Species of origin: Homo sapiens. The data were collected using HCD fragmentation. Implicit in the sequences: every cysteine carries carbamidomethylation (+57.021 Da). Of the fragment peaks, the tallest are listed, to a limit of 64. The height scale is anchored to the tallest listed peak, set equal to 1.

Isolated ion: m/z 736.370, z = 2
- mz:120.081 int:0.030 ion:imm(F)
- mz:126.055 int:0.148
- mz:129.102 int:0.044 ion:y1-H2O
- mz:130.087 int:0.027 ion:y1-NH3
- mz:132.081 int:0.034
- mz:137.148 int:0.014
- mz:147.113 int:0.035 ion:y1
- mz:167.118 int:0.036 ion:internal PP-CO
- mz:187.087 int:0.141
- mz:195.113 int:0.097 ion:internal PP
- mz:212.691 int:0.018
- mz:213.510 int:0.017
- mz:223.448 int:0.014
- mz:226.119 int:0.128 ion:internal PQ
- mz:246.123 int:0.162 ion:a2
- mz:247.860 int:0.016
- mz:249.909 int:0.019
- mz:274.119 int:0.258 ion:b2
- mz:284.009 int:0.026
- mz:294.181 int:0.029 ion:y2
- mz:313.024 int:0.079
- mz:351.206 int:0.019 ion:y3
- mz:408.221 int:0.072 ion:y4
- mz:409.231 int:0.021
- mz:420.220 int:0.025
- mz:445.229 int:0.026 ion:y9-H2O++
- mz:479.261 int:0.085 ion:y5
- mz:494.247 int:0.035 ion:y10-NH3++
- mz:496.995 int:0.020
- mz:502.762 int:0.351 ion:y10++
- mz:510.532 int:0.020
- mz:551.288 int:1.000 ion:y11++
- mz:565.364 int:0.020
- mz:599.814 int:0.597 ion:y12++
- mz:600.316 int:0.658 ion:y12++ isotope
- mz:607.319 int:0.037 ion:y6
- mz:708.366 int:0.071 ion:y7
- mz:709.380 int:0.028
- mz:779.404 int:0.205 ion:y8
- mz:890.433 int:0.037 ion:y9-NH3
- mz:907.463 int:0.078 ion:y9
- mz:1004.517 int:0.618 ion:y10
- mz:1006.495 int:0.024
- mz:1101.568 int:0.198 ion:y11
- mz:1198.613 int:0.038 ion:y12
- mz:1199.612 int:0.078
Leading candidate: SWPPPQATQAGGFK
Assignment confidence: 99%
Formula: C68H98N18O19 | Explained intensity: 87% | Bonds covered: 12 of 13 | Protein: Apoptosis facilitator Bcl-2-like protein 14 (BCL2L14, Q9BZR8) | Protein's organism: Homo sapiens | Neutral mass: 1470.725 Da | Order not shown by the fragments: S1-W2